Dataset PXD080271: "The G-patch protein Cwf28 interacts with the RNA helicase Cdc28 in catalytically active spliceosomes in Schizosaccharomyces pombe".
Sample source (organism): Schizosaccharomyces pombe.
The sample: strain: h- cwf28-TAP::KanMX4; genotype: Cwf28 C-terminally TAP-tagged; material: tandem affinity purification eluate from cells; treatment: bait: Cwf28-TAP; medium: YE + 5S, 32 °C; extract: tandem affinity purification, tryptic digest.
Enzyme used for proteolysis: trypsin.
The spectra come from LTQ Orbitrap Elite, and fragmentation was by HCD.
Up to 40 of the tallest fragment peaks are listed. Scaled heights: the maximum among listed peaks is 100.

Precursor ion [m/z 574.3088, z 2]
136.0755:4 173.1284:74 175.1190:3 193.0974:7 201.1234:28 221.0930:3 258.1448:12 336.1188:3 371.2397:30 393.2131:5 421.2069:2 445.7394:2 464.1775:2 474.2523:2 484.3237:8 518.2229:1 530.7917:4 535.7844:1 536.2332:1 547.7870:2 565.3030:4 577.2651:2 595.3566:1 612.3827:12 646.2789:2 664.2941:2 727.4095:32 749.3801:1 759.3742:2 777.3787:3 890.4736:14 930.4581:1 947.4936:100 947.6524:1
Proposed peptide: SLGYDQIPVR
Reliability: firm
PTMs: none | Formula: C51H82N14O16 | Precursor mass error: -0.2 ppm | Bonds covered: 8 of 9 | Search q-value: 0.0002 | Measured neutral mass: 1146.603 Da | Residues the ladder does not order: P8-V9
Fragment matches: 175.1190 (y1) | 371.2397 (y3) | 484.3237 (y4) | 612.3827 (y5) | 727.4095 (y6) | 890.4736 (y7) | 445.7394 (y7 2+) | 947.4936 (y8) | 474.2523 (y8 2+) | 530.7917 (y9 2+) | 201.1234 (b2) | 258.1448 (b3) | 421.2069 (b4) | 536.2332 (b5) | 664.2941 (b6) | 777.3787 (b7) | 595.3566 (y5-NH3) | 518.2229 (b5-H2O) | 646.2789 (b6-H2O) | 759.3742 (b7-H2O) | 173.1284 (a2) | 393.2131 (a4) | 749.3801 (a7) | 565.3030 (prec-H2O 2+) | 193.0974 (int(GY-CO)) | 221.0930 (int(GY)) | 336.1188 (int(GYD)) | 464.1775 (int(GYDQ)) | 136.0755 (immonium Y)